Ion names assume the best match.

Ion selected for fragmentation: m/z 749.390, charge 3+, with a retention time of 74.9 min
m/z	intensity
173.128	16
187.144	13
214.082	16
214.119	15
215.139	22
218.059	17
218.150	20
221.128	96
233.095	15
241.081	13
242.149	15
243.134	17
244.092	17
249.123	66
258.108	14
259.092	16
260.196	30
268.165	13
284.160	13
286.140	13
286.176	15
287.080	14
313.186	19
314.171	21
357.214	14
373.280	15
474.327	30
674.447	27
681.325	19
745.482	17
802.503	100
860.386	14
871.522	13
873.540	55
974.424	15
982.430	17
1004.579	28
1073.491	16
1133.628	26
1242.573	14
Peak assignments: 260.196 y2 +LK; 373.280 y3 +L; 187.144 y3(2+); 474.327 y4 +T; 674.447 y6 +SI; 745.482 y7 +A; 802.503 y8 +G; 873.540 y9 +A; 1004.579 y10 +M; 1133.628 y11 +E; 249.123 b2 +TF; 681.325 b6; 1242.573 b11; 982.430 b9-H2O; 221.128 a2; 215.139 int(IT); 233.095 int(MT); 243.134 int(IE); 286.140 int(VGE)
Likeliest peptide: TFVGEFMTSIEMAGASITLLK (0.99)
Calculated mass: 2245.1374 Da
Intensity explained: 66%
Protein: phosphoenolpyruvate--glycerone phosphotransferase (dhaK, F4LVR8)
Organism: Tepidanaerobacter acetatoxydans
Neutral mass: 2245.148 Da
Stretches of unproven order: T1-F2, V3-F6, M7-I10, S16-I17, L20-K21

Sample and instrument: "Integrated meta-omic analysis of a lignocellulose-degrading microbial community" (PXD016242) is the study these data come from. Sample details: organism: SEM1b microbial consortium (Ruminiclostridium thermocellum, Coprothermobacter proteolyticus, Methanothermobacter thermautotrophicus and others); material: cells from culture; medium: spruce cellulose medium; time: 13 h. enzyme=trypsin. Note that the data were acquired on Q Exactive with HCD fragmentation.